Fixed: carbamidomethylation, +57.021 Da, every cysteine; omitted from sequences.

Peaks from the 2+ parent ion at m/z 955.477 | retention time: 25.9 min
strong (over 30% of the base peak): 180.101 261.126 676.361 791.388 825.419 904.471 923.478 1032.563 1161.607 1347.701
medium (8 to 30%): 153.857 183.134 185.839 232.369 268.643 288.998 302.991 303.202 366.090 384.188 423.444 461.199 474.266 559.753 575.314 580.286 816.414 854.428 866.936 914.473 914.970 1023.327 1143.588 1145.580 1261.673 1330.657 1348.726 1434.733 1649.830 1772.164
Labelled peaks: 261.126 (b2); 303.202 (y3); 474.266 (y5); 575.314 (y6); 676.361 (y7); 791.388 (y8); 816.414 (y16-H2O++); 825.419 (y16++); 904.471 (y9); 923.478 (p-CH4SO++); 1032.563 (y10); 1143.588 (y11-H2O); 1161.607 (y11); 1347.701 (y13); 1434.733 (y14); 1649.830 (y16)
Best candidate: IM(ox)TNSSVEKIDTTGNGVK
How sure: 0.99
PTMs: oxidation on M2; Calculated mass: 1908.9463 Da; Intensity explained: 60%; Bonds covered: 11 of 17; Organism: Flavobacterium johnsoniae

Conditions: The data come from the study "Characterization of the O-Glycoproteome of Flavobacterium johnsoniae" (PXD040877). Derived from Flavobacterium johnsoniae UW101. Sample conditions: strain: UW101; extract: SDS-PAGE gel bands, trypsin digest. Protein digestion was performed with trypsin. Spectra from Orbitrap Fusion Lumos.